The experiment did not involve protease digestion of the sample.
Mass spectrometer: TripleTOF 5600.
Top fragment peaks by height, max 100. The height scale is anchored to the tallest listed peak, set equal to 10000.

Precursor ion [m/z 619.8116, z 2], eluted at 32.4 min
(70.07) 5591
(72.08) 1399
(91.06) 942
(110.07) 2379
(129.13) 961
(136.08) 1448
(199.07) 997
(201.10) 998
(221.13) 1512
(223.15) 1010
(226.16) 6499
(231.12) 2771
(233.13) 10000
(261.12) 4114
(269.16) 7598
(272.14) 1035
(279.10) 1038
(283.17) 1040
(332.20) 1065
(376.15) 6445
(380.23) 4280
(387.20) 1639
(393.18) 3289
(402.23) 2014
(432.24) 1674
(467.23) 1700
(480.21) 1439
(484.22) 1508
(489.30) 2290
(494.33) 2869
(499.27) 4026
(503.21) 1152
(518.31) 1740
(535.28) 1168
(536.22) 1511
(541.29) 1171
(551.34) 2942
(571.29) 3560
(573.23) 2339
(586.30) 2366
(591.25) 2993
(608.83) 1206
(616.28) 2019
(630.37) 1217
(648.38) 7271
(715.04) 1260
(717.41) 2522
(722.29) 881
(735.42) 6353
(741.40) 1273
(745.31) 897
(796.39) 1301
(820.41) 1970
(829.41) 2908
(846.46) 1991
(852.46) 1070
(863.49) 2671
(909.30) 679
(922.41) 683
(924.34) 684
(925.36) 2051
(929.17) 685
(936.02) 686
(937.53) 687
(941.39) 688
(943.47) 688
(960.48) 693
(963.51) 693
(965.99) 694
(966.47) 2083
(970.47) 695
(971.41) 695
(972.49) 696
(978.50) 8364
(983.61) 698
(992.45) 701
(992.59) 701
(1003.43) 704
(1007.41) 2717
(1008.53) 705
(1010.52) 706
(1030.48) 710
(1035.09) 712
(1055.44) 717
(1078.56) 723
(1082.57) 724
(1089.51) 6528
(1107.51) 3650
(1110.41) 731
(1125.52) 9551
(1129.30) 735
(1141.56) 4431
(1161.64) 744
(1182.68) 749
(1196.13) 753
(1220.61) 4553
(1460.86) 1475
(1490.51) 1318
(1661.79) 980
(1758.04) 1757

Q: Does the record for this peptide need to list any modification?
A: The answer is no.

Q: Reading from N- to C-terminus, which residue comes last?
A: L/I, that is, leucine or isoleucine.

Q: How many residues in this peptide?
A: Residue count: 11.

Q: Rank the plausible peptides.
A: PYDQSPGPKHL
Probability correct: 0.99
Other possibilities: -

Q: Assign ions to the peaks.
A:
136.08	Y immonium
233.13	a2
261.12	b2
269.16	y2
376.15	b3
380.23	y3-NH3
432.24	y8²⁺
551.34	y5
571.29	y10²⁺
573.23	b5-H2O
591.25	b5
648.38	y6
717.41	y7-H2O
735.42	y7
745.31	b7
863.49	y8
960.48	y9-H2O
970.47	b9
978.50	y9
1089.51	b10-H2O
1107.51	b10
1141.56	y10

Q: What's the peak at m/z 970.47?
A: Ion b9 is the peak at m/z 970.47: the first 9 residues (PYDQSPGPK), charge 1+.

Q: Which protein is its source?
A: Growth hormone-inducible transmembrane protein (GHITM, Q9H3K2), residues 181 to 191.

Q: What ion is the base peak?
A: The m/z 233.13 peak is a2, meaning the first 2 residues (PY), charge 1+, minus CO.

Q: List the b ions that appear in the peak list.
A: b2, b3, b5, b7, b9 and b10.